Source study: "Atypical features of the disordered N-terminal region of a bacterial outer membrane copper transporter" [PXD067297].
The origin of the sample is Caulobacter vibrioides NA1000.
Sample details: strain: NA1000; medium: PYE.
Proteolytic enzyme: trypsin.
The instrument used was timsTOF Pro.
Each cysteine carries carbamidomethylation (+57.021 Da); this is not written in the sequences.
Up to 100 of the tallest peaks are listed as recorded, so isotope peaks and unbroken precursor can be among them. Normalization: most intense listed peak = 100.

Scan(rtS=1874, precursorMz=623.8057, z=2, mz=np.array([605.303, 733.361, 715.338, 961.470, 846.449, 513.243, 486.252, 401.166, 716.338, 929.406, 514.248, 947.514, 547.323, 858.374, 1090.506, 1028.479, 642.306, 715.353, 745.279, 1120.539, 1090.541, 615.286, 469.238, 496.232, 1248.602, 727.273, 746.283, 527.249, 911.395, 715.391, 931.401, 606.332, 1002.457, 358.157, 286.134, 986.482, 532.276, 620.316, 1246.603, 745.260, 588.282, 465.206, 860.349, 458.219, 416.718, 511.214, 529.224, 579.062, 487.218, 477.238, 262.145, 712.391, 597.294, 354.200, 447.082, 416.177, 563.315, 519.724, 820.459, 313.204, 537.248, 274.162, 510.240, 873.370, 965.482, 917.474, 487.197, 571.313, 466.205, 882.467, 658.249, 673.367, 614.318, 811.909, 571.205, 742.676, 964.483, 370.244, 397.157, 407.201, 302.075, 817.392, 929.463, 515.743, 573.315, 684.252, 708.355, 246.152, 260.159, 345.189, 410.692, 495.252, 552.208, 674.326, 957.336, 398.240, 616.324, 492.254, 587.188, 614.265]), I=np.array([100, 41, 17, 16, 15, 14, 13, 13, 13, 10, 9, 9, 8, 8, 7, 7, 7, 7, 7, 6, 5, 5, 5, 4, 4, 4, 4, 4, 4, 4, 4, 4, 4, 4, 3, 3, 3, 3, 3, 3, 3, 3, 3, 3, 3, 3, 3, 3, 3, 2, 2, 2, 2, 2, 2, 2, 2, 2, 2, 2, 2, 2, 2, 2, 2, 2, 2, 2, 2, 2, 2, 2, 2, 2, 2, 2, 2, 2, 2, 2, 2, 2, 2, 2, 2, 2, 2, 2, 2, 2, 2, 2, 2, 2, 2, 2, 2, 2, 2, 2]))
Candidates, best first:
  GVEDLQPFDAR (confident, 99%)
Mods: none
Molecular formula: C54H83N15O19
Theoretical neutral mass: 1245.5990 Da
Mass error: -1.7 ppm
Bonds covered: 6 of 10
Organism: Caulobacter vibrioides
Cleavage: one end was not made by the enzyme
Order not fixed by the main ion series: G1-V2, P7-D9, A10-R11
Assignments: 246.152 y(2), 605.303 y(5), 733.361 y(6), 846.449 y(7), 961.470 y(8), 1090.506 y(9), 286.134 b(3), 401.166 b(4), 642.306 b(6), 588.282 y(5)-NH3, 715.353 y(6)-H2O, 537.248 y(9)-NH3^2, 496.232 b(5)-H2O, 615.286 precursor-NH3^2, 1246.603 precursor, 358.157 int(EDL)